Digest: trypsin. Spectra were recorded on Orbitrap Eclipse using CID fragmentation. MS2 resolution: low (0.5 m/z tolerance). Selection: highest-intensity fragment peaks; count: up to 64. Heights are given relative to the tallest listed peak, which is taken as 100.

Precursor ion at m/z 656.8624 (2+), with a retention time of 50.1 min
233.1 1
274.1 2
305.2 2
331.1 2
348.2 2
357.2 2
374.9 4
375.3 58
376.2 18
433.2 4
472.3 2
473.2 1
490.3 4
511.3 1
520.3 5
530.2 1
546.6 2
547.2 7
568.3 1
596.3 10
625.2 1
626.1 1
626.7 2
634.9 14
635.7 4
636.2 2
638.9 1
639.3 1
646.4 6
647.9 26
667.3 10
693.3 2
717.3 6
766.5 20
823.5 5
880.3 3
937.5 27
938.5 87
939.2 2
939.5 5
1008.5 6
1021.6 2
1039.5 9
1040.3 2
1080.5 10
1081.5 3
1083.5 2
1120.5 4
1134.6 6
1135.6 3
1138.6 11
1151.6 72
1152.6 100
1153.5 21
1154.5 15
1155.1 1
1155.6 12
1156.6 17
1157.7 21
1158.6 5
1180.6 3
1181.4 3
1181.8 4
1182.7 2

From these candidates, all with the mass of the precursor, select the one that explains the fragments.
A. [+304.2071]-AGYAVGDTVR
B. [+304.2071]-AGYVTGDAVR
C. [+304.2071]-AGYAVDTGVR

Candidate A: [+304.2071]-AGYAVGDTVR.

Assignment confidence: secure
Assigned peaks: 375.3 is y3, 490.3 is y4, 547.2 is y5, 646.4 is y6, 717.3 is y7, 880.3 is y8, 937.5 is y9, 376.2 is b1, 433.2 is b2, 596.3 is b3, 667.3 is b4, 766.5 is b5, 823.5 is b6, 938.5 is b7, 1039.5 is b8, 1138.6 is b9, 1021.6 is b8-H2O, 1120.5 is b9-H2O, 348.2 is a1, 568.3 is a3, 647.9 is prec-H2O^2